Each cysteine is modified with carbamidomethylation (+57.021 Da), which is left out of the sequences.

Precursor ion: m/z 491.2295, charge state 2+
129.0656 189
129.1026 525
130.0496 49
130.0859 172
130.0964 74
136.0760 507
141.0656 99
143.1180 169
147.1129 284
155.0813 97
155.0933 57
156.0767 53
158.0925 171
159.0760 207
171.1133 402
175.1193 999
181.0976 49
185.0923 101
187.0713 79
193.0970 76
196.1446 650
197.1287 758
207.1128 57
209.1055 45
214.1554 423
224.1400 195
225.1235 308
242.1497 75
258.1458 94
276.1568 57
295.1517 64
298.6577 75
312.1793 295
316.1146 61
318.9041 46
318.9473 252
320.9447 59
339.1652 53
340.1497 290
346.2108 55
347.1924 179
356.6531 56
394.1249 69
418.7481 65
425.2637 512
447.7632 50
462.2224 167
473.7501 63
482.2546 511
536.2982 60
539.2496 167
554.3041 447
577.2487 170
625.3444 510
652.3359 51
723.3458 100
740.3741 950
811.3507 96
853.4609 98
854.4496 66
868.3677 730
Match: IGAYDDAEK
Posterior probability: 0.99
Close rivals: n/a
PTMs: none
Molecular formula: C42H64N10O17
Calculated mass: 980.4451 Da
Error: -0.7 ppm
Share of listed intensity explained: 33%
Cleavage: one end was not made by the enzyme
Order taken from the database: none
Interpreted peaks: {"y1+": 147.1129, "y2+": 276.1568, "y3+": 347.1924, "y4+": 462.2224, "y5+": 577.2487, "y7+": 811.3507, "y8+": 868.3677, "b2+": 171.1133, "b3+": 242.1497, "y1-H2O+": 129.1026, "y1-NH3+": 130.0859, "y2-H2O+": 258.1458, "b3-H2O+": 224.1400, "a2+": 143.1180, "a3+": 214.1554, "internal-DAE": 316.1146, "internal-YDD": 394.1249, "imm Y": 136.0760}

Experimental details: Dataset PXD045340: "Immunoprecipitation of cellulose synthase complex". Derived from Arabidopsis thaliana. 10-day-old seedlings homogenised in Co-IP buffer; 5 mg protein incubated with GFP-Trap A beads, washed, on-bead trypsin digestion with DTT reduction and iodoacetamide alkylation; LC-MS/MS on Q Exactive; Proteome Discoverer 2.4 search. Experimental condition: material: seedlings; genotype: expressing LTi6b-GFP; treatment: control bait LTi6b-GFP; time: 10 days old; extract: GFP-Trap immunoprecipitation, on-bead trypsin digest. The digest was prepared with trypsin. MS instrument: Q Exactive | fragmentation: HCD.